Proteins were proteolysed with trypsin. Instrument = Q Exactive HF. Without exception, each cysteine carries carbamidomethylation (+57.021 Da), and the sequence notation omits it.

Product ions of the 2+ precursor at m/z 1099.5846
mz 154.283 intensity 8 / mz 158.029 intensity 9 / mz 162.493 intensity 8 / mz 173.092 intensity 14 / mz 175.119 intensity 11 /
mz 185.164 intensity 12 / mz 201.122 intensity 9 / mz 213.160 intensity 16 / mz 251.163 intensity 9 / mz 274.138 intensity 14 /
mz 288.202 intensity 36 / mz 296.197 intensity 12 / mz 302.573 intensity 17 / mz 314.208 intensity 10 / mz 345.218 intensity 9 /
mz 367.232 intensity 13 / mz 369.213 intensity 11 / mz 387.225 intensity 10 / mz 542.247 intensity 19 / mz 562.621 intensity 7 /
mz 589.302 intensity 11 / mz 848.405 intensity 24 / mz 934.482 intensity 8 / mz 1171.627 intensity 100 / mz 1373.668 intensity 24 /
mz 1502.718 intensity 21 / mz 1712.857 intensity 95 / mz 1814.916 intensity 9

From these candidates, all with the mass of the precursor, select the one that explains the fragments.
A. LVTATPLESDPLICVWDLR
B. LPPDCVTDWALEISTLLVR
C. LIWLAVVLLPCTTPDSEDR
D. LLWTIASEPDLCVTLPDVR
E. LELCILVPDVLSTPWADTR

A - LVTATPLESDPLICVWDLR. In terms of matched b and y ions, the counts are 10 for A, 1 for B, 2 for C, 1 for D and 1 for E.

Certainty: almost certain
Peaks accounted for: int. TA (173.09); y1 (175.12); a2 (185.16); int. VT (201.12); b2 (213.16); int. TAT (274.14); y2 (288.20); b3-H2O (296.20); b3 (314.21); b4-H2O (367.23); int. PLESD (542.25); y4 (589.30); y6 (848.41); y16-NH3^2 (934.48); y9 (1171.63); y11 (1373.67); y12 (1502.72); y14 (1712.86)